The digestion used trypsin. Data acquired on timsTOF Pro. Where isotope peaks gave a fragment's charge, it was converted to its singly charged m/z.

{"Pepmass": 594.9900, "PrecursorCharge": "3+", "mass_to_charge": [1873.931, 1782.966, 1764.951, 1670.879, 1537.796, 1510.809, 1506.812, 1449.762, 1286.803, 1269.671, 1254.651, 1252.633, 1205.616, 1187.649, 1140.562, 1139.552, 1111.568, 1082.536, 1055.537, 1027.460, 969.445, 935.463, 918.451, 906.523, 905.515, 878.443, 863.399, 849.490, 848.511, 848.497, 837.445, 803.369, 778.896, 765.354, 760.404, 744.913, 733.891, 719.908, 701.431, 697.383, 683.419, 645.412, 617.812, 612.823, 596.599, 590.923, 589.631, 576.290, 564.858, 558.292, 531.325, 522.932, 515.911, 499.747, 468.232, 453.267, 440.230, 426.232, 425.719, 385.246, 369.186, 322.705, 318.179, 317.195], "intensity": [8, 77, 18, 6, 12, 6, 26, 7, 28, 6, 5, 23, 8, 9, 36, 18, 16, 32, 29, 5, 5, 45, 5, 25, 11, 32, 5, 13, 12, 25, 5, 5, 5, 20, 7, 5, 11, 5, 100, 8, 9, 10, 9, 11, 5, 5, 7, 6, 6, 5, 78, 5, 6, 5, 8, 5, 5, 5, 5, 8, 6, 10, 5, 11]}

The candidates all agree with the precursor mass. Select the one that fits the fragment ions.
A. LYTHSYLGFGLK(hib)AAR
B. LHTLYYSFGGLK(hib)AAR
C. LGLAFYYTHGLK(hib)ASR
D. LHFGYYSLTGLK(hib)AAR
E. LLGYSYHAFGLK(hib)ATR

LYTHSYLGFGLK(hib)AAR, choice A.

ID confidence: highly likely
Fragment annotation: 317.195 -> y3; 318.179 -> LGF internal; 322.705 -> y5++; 385.246 -> GLK(hib) internal; 453.267 -> y8++; 468.232 -> b8++; 531.325 -> y4; 617.812 -> b11-H2O++; 701.431 -> y6; 733.891 -> b12++; 744.913 -> y13-H2O++; 760.404 -> b13-H2O++; 765.354 -> b6; 848.497 -> y7; 878.443 -> b7; 905.515 -> y8; 935.463 -> b8; 1082.536 -> b9; 1139.552 -> b10; 1252.633 -> b11; 1449.762 -> b12-NH3; 1506.812 -> y13; 1537.796 -> b13; 1782.966 -> precursor